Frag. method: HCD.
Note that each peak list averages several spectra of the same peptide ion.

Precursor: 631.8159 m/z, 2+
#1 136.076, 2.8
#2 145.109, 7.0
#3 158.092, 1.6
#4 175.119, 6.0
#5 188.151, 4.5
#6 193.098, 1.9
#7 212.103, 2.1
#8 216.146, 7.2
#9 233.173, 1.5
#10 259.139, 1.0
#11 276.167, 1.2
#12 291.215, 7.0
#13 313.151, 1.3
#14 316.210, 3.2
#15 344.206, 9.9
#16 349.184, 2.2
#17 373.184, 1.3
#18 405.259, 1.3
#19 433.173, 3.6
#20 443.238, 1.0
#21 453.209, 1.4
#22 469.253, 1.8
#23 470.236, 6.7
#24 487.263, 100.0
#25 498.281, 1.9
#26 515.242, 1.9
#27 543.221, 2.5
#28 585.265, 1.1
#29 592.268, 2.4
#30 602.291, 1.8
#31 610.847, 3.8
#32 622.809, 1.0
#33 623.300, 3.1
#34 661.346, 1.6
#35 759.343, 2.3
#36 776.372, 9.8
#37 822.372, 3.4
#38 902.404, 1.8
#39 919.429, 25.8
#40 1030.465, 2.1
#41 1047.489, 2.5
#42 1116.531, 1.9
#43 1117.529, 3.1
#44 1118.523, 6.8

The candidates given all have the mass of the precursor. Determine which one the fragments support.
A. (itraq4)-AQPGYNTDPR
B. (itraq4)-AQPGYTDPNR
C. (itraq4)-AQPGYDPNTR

Answer: C, (itraq4)-AQPGYDPNTR.

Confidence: almost certain
Fragment matches:
ion	m/z
imm Y	136.076
whole tag	145.109
y1-NH3	158.092
y1	175.119
a1	188.151
int PN	212.103
b1	216.146
y2-NH3	259.139
y2	276.167
int PNT	313.151
a2	316.210
b2	344.206
y3-NH3	373.184
int PGYD	433.173
y4-H2O	469.253
y4-NH3	470.236
y4	487.263
b4	498.281
y9-H2O 2+	515.242
y5-NH3	585.265
y5	602.291
precursor-H2O 2+	622.809
precursor-NH3 2+	623.300
b5	661.346
b6-NH3	759.343
b6	776.372
y7	822.372
y8-NH3	902.404
y8	919.429
y9-NH3	1030.465
y9	1047.489